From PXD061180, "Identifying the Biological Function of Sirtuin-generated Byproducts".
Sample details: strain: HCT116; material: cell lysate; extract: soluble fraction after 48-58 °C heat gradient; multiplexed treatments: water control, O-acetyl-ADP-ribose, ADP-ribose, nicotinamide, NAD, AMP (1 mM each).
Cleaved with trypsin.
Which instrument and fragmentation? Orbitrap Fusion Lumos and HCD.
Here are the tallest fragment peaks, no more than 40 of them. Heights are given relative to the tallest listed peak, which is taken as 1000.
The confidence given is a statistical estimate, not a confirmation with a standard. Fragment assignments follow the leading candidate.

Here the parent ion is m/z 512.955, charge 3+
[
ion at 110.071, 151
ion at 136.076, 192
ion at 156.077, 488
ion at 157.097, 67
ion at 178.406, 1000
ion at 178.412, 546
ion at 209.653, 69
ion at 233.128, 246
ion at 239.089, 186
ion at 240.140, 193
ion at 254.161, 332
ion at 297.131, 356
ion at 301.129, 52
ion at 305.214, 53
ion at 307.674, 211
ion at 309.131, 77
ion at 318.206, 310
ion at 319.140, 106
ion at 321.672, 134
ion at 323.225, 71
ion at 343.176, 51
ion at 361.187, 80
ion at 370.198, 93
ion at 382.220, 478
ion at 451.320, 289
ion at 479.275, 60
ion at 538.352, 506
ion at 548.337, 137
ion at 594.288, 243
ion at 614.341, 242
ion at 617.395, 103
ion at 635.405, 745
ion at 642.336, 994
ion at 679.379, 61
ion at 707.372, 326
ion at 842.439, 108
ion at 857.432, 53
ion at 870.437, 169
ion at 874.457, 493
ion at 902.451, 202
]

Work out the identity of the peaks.
- 136.076: immonium Y
- 240.140: b4++
- 254.161: b2
- 305.214: tag ion
- 318.206: y3++
- 321.672: b5++
- 370.198: b6++
- 382.220: b3
- 451.320: y1
- 479.275: b4
- 538.352: y2
- 614.341: a5
- 617.395: y3-H2O
- 635.405: y3
- 642.336: b5
- 874.457: a7
- 902.451: b7

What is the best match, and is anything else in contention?
RPQPYPYPSK[TMTpro]
P(correct): 0.99

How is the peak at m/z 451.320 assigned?
m/z 451.320 is y1: the last residue (K), charge 1+.

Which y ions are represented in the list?
y1, y2 and y3.

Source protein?
Thioredoxin-related transmembrane protein 1 (TMX1, Q9H3N1), residues 213 to 222.

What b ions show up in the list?
b2, b3, b4, b5, b6 and b7.